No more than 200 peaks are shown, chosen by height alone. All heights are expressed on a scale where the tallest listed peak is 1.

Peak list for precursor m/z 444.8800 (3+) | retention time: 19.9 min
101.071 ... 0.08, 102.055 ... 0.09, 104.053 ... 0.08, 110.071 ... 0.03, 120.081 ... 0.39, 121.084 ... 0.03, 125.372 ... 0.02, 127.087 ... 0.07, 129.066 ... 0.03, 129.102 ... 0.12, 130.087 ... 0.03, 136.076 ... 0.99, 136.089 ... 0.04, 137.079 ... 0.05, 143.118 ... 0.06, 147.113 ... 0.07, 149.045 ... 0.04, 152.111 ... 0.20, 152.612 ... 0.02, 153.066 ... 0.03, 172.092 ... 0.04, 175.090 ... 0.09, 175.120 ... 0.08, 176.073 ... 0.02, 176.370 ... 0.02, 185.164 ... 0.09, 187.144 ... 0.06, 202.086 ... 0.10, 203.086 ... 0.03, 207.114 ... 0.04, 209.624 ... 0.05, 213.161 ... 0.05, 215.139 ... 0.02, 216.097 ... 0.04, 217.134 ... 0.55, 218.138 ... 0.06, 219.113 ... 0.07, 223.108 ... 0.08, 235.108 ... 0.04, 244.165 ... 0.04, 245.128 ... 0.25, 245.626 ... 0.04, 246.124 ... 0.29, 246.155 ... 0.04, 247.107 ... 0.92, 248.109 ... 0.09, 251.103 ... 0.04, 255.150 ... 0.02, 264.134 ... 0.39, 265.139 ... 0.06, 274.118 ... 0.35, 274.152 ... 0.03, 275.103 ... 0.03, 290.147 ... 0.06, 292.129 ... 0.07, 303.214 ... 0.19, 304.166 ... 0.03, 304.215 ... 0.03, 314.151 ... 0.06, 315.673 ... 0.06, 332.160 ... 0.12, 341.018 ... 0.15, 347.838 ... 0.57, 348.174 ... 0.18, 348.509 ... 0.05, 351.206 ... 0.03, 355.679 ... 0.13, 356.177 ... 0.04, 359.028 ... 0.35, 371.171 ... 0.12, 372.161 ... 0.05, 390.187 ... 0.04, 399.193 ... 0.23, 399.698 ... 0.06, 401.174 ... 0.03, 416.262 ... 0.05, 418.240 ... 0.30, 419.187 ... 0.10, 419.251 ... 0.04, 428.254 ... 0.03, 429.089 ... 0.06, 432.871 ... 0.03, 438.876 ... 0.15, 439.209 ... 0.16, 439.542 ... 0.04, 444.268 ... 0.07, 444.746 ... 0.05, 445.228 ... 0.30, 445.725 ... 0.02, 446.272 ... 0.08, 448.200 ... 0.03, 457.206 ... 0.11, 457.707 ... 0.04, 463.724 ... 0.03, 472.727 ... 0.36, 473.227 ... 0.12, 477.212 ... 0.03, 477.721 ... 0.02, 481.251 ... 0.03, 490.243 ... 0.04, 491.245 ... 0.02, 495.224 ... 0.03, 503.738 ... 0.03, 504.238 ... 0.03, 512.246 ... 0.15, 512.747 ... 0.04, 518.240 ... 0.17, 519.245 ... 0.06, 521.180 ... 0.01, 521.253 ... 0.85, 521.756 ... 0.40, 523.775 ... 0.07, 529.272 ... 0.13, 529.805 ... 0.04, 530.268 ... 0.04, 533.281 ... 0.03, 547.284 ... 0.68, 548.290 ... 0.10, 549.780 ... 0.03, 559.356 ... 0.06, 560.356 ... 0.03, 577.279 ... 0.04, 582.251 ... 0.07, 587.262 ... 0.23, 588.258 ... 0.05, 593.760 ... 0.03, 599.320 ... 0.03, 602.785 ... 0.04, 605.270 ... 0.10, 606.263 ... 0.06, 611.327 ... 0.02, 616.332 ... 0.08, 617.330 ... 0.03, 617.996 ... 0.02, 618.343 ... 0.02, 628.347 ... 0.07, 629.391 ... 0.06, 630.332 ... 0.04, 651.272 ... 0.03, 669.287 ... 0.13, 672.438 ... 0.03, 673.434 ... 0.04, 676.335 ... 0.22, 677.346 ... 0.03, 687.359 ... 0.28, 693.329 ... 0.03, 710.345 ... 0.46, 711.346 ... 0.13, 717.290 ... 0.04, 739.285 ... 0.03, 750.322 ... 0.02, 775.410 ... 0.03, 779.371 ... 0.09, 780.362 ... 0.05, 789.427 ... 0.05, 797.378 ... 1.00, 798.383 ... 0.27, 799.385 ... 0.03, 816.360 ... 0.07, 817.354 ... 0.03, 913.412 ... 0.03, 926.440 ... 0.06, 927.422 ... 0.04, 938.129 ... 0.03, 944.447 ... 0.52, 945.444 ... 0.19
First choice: QYPFSYEDRK (near certain, 99%)
Mods: none | Intensity explained: 65% | Protein: Acetolactate synthase (Amuc_1650, B2UM25) | Residues: 373-382 | Order not shown by the fragments: none
Peak identities: y6 (797.378); Imm-Y (136.076); y8(2+) (521.253); y4 (547.284); y8(3+) (347.838); int PF-CO (217.134); y7 (944.447); y5 (710.345); y8(2+) M+1 (521.756); Imm-F (120.081); a2 (264.134); y7(2+) (472.727); b2-H2O (274.118); y3 (418.240); y6 M+1 (798.383); int PF (245.128); y6(2+) (399.193); y2(2+) (152.111); y2 (303.214); y7 M+1 (945.444); y8(3+) M+1 (348.174); b4-H2O (518.240); parent-H2O(3+) M+1 (439.209); parent-H2O(3+) (438.876); y8-H2O(2+) (512.246); y5 M+1 (711.346); y4-H2O (529.272); y5(2+) (355.679); y1-H2O (129.102); y7(2+) M+1 (473.227); b3-H2O (371.171); int PFS (332.160); b5-H2O (605.270); y4 M+1 (548.290); Imm-E (102.055); y6-H2O (779.371); a1 (101.071); int SY-CO (223.108); y1 (147.113); b2 (292.129); a2 M+1 (265.139); b4-H2O M+1 (519.245); y6(2+) M+1 (399.698); int PFS-H2O (314.151); int PF-CO M+1 (218.138); y7-H2O (926.440); y3(2+) (209.624); y8(3+) M+2 (348.509); Imm-Y M+1 (137.079); int FS (235.108); y8-H2O(2+) M+1 (512.747); parent-H2O(3+) M+2 (439.542); y9(2+) (602.785); int FS-CO (207.114); y6-H2O(2+) (390.187); int SY (251.103); y7-NH3 (927.422); y6 M+2 (799.385); int YPFS (495.224); Imm-F M+1 (121.084); y1-NH3 (130.087); y7-H2O(2+) (463.724); b2-NH3 (275.103); y2 M+1 (304.215); b9(2+) (593.760); y2(2+) M+1 (152.612)

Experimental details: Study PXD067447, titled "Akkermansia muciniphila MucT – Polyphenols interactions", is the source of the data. The sample was obtained from Akkermansia muciniphila ATCC BAA-835. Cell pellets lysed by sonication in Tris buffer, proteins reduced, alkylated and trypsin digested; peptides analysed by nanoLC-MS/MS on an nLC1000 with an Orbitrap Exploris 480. Conditions of this sample: strain: MucT (ATCC BAA-835); material: cells; medium: basal medium; treatment: vehicle control; time: 12 h. enzyme=trypsin. The measurements used Orbitrap Exploris 480 as the mass spectrometer and HCD for fragmentation.